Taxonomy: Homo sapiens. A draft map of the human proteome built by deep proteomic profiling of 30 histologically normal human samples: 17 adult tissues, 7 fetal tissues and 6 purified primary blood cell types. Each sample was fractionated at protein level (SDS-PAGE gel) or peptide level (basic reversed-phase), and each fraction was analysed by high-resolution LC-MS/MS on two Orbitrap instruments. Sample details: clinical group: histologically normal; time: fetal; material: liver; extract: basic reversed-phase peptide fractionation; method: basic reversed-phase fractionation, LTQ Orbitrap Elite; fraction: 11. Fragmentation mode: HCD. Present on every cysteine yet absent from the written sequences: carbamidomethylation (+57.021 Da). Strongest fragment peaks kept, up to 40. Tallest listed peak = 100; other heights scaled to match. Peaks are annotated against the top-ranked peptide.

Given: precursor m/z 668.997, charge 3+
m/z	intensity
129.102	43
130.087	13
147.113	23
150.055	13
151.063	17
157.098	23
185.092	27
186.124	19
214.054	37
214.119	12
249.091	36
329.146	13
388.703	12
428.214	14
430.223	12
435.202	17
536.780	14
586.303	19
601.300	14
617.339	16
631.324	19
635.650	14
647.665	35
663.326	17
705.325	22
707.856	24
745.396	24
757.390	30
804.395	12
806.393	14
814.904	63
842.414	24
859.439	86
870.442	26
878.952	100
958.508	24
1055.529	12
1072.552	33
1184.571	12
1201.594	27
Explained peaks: 147.113 y1 | 617.339 y5 | 745.396 y6 | 859.439 y7 | 430.223 y7++ | 958.508 y8 | 1072.552 y9 | 536.780 y9++ | 1201.594 y10 | 601.300 y10++ | 707.856 y12++ | 757.390 y13++ | 814.904 y14++ | 878.952 y15++ | 586.303 y15+++ | 249.091 b2 | 705.325 b6 | 804.395 b7 | 129.102 y1-H2O | 130.087 y1-NH3 | 842.414 y7-NH3 | 1055.529 y9-NH3 | 1184.571 y10-NH3 | 806.393 y14-NH3++ | 870.442 y15-NH3++ | 185.092 b2-CH4SO | 428.214 b4-CH4SO | 647.665 prec-CH4SO+++ | 663.326 prec-NH3+++ | 186.124 int(VN-CO) | 214.119 int(VN) | 329.146 int(DVN)
Top hit: TM(+15.99)KDVNVENVNQQRGEK
Posterior probability: 0.99
PTMs: oxidation on M2
Formula: C80H137N27O31S
Matched intensity: 85%
Species: Homo sapiens